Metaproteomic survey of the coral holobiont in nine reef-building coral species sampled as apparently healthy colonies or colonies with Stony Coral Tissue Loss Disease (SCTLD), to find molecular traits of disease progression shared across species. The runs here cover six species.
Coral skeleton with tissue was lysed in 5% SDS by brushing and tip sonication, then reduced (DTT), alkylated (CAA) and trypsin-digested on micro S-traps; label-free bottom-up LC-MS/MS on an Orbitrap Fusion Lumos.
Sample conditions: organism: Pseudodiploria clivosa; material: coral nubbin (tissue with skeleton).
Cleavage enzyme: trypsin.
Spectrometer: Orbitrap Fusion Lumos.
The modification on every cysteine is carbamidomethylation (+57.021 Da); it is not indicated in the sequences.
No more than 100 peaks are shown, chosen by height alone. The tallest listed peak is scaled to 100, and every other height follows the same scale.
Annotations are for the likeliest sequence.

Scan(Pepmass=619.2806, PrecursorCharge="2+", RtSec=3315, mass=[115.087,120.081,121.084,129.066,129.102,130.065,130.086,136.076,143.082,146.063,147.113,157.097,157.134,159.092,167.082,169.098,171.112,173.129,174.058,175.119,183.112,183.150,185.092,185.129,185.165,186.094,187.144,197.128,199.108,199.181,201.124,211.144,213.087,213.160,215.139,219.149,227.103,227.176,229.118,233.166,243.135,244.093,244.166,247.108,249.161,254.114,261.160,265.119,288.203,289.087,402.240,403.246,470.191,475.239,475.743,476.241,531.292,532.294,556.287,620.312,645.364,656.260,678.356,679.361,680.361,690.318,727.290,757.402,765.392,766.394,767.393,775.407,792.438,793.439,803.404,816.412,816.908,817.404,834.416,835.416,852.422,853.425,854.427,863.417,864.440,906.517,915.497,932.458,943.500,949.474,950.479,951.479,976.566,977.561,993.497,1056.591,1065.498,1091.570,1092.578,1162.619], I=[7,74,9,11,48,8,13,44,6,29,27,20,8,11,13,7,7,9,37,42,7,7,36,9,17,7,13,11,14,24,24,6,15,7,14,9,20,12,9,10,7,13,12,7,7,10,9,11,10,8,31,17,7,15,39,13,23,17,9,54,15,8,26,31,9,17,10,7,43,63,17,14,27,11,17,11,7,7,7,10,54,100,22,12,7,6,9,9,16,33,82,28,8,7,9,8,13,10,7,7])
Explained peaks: 175.119 = y1, 288.203 = y2, 402.240 = y3, 531.292 = y4, 678.356 = y5, 765.392 = y6, 852.422 = y7, 949.474 = y8, 475.239 = y8++, 174.058 = b1, 289.087 = b2, 834.416 = y7-H2O, 932.458 = y8-NH3, 146.063 = a1, 120.081 = F immonium, 121.084 = F immonium isotope, 403.246 = y3 isotope, 532.294 = y4 isotope
Proposed peptides:
- [Acetyl]-MDPSSFENIR	high
Mods: acetylation on the N-terminus | Elemental formula: C52H80N14O19S | Error: +1.7 ppm | Intensity explained: 27% | Bonds covered: 9 of 9 | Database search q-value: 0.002 | Precursor neutral mass: 1236.547 Da